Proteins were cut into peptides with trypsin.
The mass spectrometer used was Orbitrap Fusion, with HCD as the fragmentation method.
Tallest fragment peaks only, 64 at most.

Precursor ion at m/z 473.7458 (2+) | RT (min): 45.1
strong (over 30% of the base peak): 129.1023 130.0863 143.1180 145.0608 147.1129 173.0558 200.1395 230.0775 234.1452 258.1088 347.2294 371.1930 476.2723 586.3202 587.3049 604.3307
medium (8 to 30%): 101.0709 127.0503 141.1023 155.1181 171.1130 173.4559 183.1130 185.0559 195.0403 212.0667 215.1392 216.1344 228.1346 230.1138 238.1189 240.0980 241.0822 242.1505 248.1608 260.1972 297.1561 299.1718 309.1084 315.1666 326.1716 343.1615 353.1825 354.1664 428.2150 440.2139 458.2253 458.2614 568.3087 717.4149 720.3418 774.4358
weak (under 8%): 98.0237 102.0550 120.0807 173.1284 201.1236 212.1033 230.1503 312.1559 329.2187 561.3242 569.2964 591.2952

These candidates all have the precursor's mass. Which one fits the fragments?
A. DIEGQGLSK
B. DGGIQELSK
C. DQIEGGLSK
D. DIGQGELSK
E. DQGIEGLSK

It is B, DGGIQELSK. Matched b and y ion counts: 3 for A, 10 for B, 3 for C, 4 for D and 3 for E.

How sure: secure
Assigned peaks:
- 101.0709: immonium Q
- 102.0550: immonium E
- 129.1023: y1-H2O
- 130.0863: y1-NH3
- 143.1180: internal GI-CO
- 145.0608: a2
- 147.1129: y1
- 171.1130: internal GI
- 173.0558: b2
- 173.1284: internal LS-CO
- 183.1130: internal LS-H2O
- 201.1236: internal LS
- 212.0667: b3-H2O
- 216.1344: y2-H2O
- 228.1346: internal GGI
- 230.0775: b3
- 230.1138: internal QE-CO
- 234.1452: y2
- 240.0980: internal QE-H2O
- 242.1505: internal IQ
- 258.1088: internal QE
- 299.1718: internal GIQ
- 315.1666: a4
- 329.2187: y3-H2O
- 343.1615: b4
- 347.2294: y3
- 353.1825: internal IQE-H2O
- 371.1930: internal IQE
- 428.2150: internal GIQE
- 458.2253: internal QELS
- 458.2614: y4-H2O
- 476.2723: y4
- 586.3202: y5-H2O
- 587.3049: y5-NH3
- 604.3307: y5
- 717.4149: y6
- 774.4358: y7